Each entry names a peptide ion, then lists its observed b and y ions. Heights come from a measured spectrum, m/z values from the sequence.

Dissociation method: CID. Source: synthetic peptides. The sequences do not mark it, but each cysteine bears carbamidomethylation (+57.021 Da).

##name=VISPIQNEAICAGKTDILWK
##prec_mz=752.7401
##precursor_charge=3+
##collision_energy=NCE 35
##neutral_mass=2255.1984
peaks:
213.160 = 16 <b2>
280.184 = 24 <y4^2>
300.192 = 98 <b3>
333.192 = 13 <y2>
388.221 = 5 <y6^2>
397.245 = 16 <b4>
446.276 = 7 <y3>
452.269 = 5 <y7^2>
480.779 = 7 <y8^2>
510.329 = 22 <b5>
516.298 = 18 <y9^2>
559.360 = 46 <y4>
596.313 = 41 <y10^2>
638.387 = 30 <b6>
652.855 = 999 <y11^2>
688.374 = 46 <y12^2>
741.393 = 46 <b14^2>
775.435 = 18 <y6>
791.917 = 10 <b15^2>
809.917 = 91 <y14^2>
849.430 = 18 <b16^2>
873.946 = 217 <y15^2>
881.473 = 7 <b8>
903.530 = 12 <y7>
905.972 = 19 <b17^2>
952.510 = 15 <b9>
960.551 = 14 <y8>
962.514 = 19 <b18^2>
1031.588 = 15 <y9>
1055.554 = 24 <b19^2>
1065.594 = 14 <b10>
1079.072 = 25 <y19^2>
1191.619 = 15 <y10>
1225.625 = 3 <b11>
1296.662 = 4 <b12>
1304.703 = 2 <y11>
1353.683 = 1 <b13>
1375.740 = 2 <y12>
1697.853 = 1 <b16>

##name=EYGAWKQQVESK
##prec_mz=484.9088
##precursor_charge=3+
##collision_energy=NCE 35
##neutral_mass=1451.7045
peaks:
147.113 = 5 <y1>
182.097 = 1 <y3^2>
231.632 = 13 <y4^2>
234.145 = 45 <y2>
293.113 = 16 <b2>
295.661 = 39 <y5^2>
359.690 = 71 <y6^2>
363.187 = 144 <y3>
368.177 = 17 <b6^2>
421.172 = 9 <b4>
423.738 = 999 <y7^2>
432.206 = 75 <b7^2>
462.256 = 274 <y4>
496.235 = 2 <b8^2>
516.777 = 859 <y8^2>
545.769 = 5 <b9^2>
552.296 = 72 <y9^2>
580.807 = 357 <y10^2>
590.314 = 374 <y5>
607.251 = 4 <b5>
610.291 = 13 <b10^2>
653.807 = 1 <b11^2>
662.338 = 9 <y11^2>
718.373 = 37 <y6>
735.346 = 12 <b6>
846.468 = 18 <y7>
863.405 = 1 <b7>
1090.532 = 1 <b9>

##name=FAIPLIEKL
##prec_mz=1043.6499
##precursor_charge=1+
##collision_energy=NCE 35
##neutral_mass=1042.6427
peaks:
332.197 = 4 <b3>
389.239 = 23 <y3>
429.250 = 49 <b4>
502.324 = 65 <y4>
542.334 = 247 <b5>
615.408 = 10 <y5>
655.418 = 212 <b6>
712.460 = 999 <y6>
784.460 = 208 <b7>
825.544 = 114 <y7>
896.582 = 4 <y8>
912.555 = 102 <b8>

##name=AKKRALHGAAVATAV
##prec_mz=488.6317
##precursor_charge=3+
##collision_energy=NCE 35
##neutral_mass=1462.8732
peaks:
189.123 = 55 <y2>
290.171 = 22 <y3>
328.234 = 1 <b3>
361.208 = 6 <y4>
398.719 = 1 <y9^2>
403.261 = 5 <b7^2>
431.772 = 1 <b8^2>
460.277 = 3 <y5>
502.809 = 10 <b10^2>
531.314 = 1 <y6>
552.343 = 43 <b11^2>
555.373 = 1 <b5>
587.862 = 112 <b12^2>
632.878 = 2 <y13^2>
638.386 = 365 <b13^2>
668.457 = 1 <b6>
673.904 = 999 <b14^2>
805.516 = 1 <b7>

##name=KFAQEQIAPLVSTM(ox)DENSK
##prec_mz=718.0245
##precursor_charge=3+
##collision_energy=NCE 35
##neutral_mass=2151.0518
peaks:
234.145 = 28 <y2>
238.137 = 1 <b4^2>
239.119 = 2 <y4^2>
276.171 = 7 <b2>
347.208 = 13 <b3>
348.188 = 73 <y3>
366.687 = 9 <b6^2>
370.150 = 14 <y6^2>
420.674 = 50 <y7^2>
423.229 = 54 <b7^2>
458.748 = 127 <b8^2>
464.190 = 130 <y8^2>
475.266 = 25 <b4>
477.230 = 52 <y4>
507.274 = 68 <b9^2>
513.724 = 59 <y9^2>
563.816 = 241 <b10^2>
570.266 = 36 <y10^2>
592.257 = 197 <y5>
604.309 = 154 <b5>
613.351 = 440 <b11^2>
618.792 = 999 <y11^2>
654.311 = 161 <y12^2>
656.867 = 157 <b12^2>
710.853 = 10 <y13^2>
732.367 = 55 <b6>
739.293 = 207 <y6>
774.882 = 10 <y14^2>
780.908 = 160 <b14^2>
838.422 = 80 <b15^2>
839.404 = 49 <y15^2>
840.340 = 239 <y7>
845.452 = 143 <b7>
903.433 = 217 <y16^2>
916.489 = 648 <b8>
927.372 = 655 <y8>
938.951 = 12 <y17^2>
959.964 = 292 <b17^2>
1003.480 = 161 <b18^2>
1012.486 = 15 <y18^2>
1013.541 = 11 <b9>
1026.441 = 183 <y9>
1126.625 = 112 <b10>
1139.525 = 24 <y10>
1225.694 = 96 <b11>
1236.578 = 191 <y11>
1307.615 = 19 <y12>
1312.726 = 18 <b12>

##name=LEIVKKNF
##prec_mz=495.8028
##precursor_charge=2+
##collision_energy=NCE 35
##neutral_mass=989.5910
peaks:
166.086 = 43 <y1>
243.134 = 682 <b2>
268.663 = 7 <y4^2>
280.129 = 77 <y2>
292.194 = 11 <b5^2>
318.197 = 14 <y5^2>
356.218 = 226 <b3>
356.242 = 226 <b6^2>
374.739 = 999 <y6^2>
408.224 = 160 <y3>
413.263 = 290 <b7^2>
439.261 = 231 <y7^2>
455.286 = 74 <b4>
536.319 = 364 <y4>
583.381 = 97 <b5>
635.388 = 528 <y5>
711.476 = 108 <b6>
748.472 = 806 <y6>
825.519 = 42 <b7>
877.514 = 63 <y7>

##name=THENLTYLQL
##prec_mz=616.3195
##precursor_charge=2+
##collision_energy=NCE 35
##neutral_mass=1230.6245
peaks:
239.114 = 10 <b2>
260.160 = 174 <y2>
298.145 = 3 <b5^2>
368.156 = 9 <b3>
373.245 = 175 <y3>
430.201 = 144 <b7^2>
482.199 = 22 <b4>
486.743 = 829 <b8^2>
536.308 = 243 <y4>
550.772 = 999 <b9^2>
565.796 = 4 <y9^2>
595.283 = 263 <b5>
637.356 = 124 <y5>
696.331 = 342 <b6>
750.440 = 14 <y6>
859.394 = 751 <b7>
864.483 = 5 <y7>
972.479 = 584 <b8>
993.525 = 7 <y8>
1100.537 = 74 <b9>

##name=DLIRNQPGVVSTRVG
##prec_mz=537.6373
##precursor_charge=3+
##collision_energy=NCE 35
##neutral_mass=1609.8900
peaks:
166.108 = 1 <y3^2>
175.108 = 22 <y2>
216.632 = 1 <y4^2>
229.118 = 33 <b2>
260.148 = 12 <y5^2>
309.682 = 137 <y6^2>
331.209 = 51 <y3>
342.202 = 21 <b3>
359.216 = 32 <y7^2>
370.706 = 47 <b6^2>
387.727 = 10 <y8^2>
419.233 = 35 <b7^2>
432.257 = 210 <y4>
436.253 = 314 <y9^2>
447.743 = 170 <b8^2>
497.277 = 999 <b9^2>
498.303 = 752 <b4>
500.283 = 305 <y10^2>
519.289 = 720 <y5>
546.812 = 314 <b10^2>
557.304 = 11 <y11^2>
590.328 = 126 <b11^2>
612.346 = 17 <b5>
618.357 = 850 <y6>
635.355 = 104 <y12^2>
640.852 = 41 <b12^2>
691.897 = 218 <y13^2>
717.425 = 85 <y7>
718.902 = 473 <b13^2>
740.405 = 196 <b6>
748.439 = 18 <y14^2>
768.436 = 56 <b14^2>
774.447 = 35 <y8>
837.458 = 19 <b7>
871.500 = 37 <y9>
894.479 = 58 <b8>
993.548 = 123 <b9>
999.558 = 1 <y10>
1092.616 = 2 <b10>

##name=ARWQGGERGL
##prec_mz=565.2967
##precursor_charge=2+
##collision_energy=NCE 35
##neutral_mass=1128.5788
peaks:
189.123 = 53 <y2>
228.146 = 206 <b2>
266.148 = 15 <y5^2>
294.659 = 9 <y6^2>
300.156 = 4 <b5^2>
345.224 = 497 <y3>
393.188 = 11 <b7^2>
414.225 = 96 <b3>
451.728 = 76 <y8^2>
471.239 = 999 <b8^2>
474.267 = 52 <y4>
499.749 = 232 <b9^2>
529.778 = 77 <y9^2>
531.289 = 141 <y5>
542.283 = 364 <b4>
588.310 = 718 <y6>
599.305 = 88 <b5>
656.326 = 126 <b6>
716.369 = 256 <y7>
785.369 = 656 <b7>
902.448 = 779 <y8>
941.470 = 3 <b8>
998.492 = 1 <b9>
1058.549 = 3 <y9>

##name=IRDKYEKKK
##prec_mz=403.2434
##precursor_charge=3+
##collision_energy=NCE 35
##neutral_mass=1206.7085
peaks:
147.113 = 50 <y1>
257.161 = 66 <b4^2>
270.192 = 21 <b2>
348.208 = 49 <y5^2>
385.219 = 999 <b3>
403.214 = 54 <b6^2>
403.303 = 54 <y3>
412.255 = 49 <y6^2>
513.314 = 79 <b4>
531.309 = 414 <b8^2>
532.345 = 62 <y4>
547.819 = 15 <y8^2>
676.378 = 10 <b5>
695.409 = 9 <y5>
805.420 = 15 <b6>
933.515 = 11 <b7>

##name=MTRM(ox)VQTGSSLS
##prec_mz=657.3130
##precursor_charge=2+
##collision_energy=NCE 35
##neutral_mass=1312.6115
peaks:
219.134 = 33 <y2>
233.095 = 6 <b2>
306.166 = 30 <y3>
382.183 = 12 <b6^2>
389.197 = 32 <b3>
393.198 = 18 <y4>
450.219 = 47 <y5>
461.218 = 30 <b8^2>
504.734 = 57 <b9^2>
536.232 = 31 <b4>
541.269 = 63 <y10^2>
548.250 = 260 <b10^2>
551.267 = 255 <y6>
604.792 = 999 <b11^2>
635.300 = 182 <b5>
679.326 = 76 <y7>
763.359 = 440 <b6>
778.394 = 15 <y8>
864.407 = 203 <b7>
921.428 = 105 <b8>
925.430 = 19 <y9>
1008.460 = 179 <b9>
1081.531 = 24 <y10>
1095.492 = 142 <b10>
1182.578 = 2 <y11>
1208.576 = 3 <b11>

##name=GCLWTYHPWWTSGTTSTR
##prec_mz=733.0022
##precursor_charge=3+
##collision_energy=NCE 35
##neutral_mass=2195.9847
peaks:
218.059 = 42 <b2>
276.167 = 11 <y2>
283.151 = 6 <y5^2>
331.143 = 80 <b3>
355.177 = 6 <y7^2>
363.199 = 24 <y3>
405.701 = 11 <y8^2>
459.700 = 5 <b7^2>
464.246 = 66 <y4>
498.741 = 32 <y9^2>
508.226 = 6 <b8^2>
517.223 = 85 <b4>
565.294 = 56 <y5>
601.266 = 37 <b9^2>
618.270 = 71 <b5>
622.315 = 184 <y6>
640.307 = 67 <y11^2>
694.306 = 110 <b10^2>
708.836 = 83 <y12^2>
709.348 = 195 <y7>
744.830 = 50 <b11^2>
781.334 = 99 <b6>
788.346 = 90 <b12^2>
790.368 = 180 <y13^2>
810.395 = 122 <y8>
816.856 = 29 <b13^2>
840.892 = 425 <y14^2>
867.380 = 41 <b14^2>
917.904 = 17 <b15^2>
918.393 = 59 <b7>
933.932 = 999 <y15^2>
961.420 = 15 <b16^2>
990.474 = 636 <y16^2>
996.474 = 28 <y9>
1011.944 = 18 <b17^2>
1015.445 = 9 <b8>
1070.489 = 1 <y17^2>
1182.554 = 4 <y10>
1201.525 = 20 <b9>
1279.607 = 18 <y11>
1387.604 = 17 <b10>
1416.666 = 3 <y12>
1488.652 = 4 <b11>

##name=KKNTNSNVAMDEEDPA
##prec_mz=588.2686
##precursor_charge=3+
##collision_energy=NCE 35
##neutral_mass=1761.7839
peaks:
186.124 = 1 <b3^2>
187.108 = 68 <y2>
257.197 = 1 <b2>
293.669 = 1 <b5^2>
302.135 = 14 <y3>
337.185 = 1 <b6^2>
371.240 = 1 <b3>
394.206 = 2 <b7^2>
431.177 = 2 <y4>
443.741 = 17 <b8^2>
472.288 = 2 <b4>
479.259 = 11 <b9^2>
544.779 = 30 <b10^2>
560.220 = 11 <y5>
602.293 = 14 <b11^2>
666.814 = 11 <b12^2>
673.363 = 2 <b6>
675.247 = 10 <y6>
731.336 = 74 <b13^2>
787.406 = 2 <b7>
788.849 = 999 <b14^2>
806.287 = 5 <y7>
817.852 = 52 <y15^2>
837.375 = 13 <b15^2>
877.324 = 9 <y8>
886.474 = 1 <b8>
957.511 = 1 <b9>
976.393 = 1 <y9>
1088.552 = 1 <b10>
1090.436 = 1 <y10>
1177.468 = 1 <y11>
1203.579 = 1 <b11>

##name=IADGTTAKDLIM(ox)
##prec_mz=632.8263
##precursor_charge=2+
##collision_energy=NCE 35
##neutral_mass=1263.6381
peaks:
185.128 = 22 <b2>
279.137 = 173 <y2>
300.155 = 54 <b3>
357.177 = 39 <b4>
379.706 = 1 <b8^2>
392.221 = 27 <y3>
404.218 = 1 <y7^2>
437.219 = 7 <b9^2>
454.742 = 8 <y8^2>
458.225 = 69 <b5>
483.252 = 5 <y9^2>
493.761 = 37 <b10^2>
507.248 = 42 <y4>
550.303 = 42 <b11^2>
559.272 = 55 <b6>
576.284 = 69 <y11^2>
635.343 = 3 <y5>
706.380 = 276 <y6>
758.404 = 45 <b8>
807.428 = 394 <y7>
873.431 = 50 <b9>
908.476 = 77 <y8>
965.497 = 106 <y9>
986.515 = 335 <b10>
1080.524 = 185 <y10>
1099.599 = 999 <b11>
1151.561 = 22 <y11>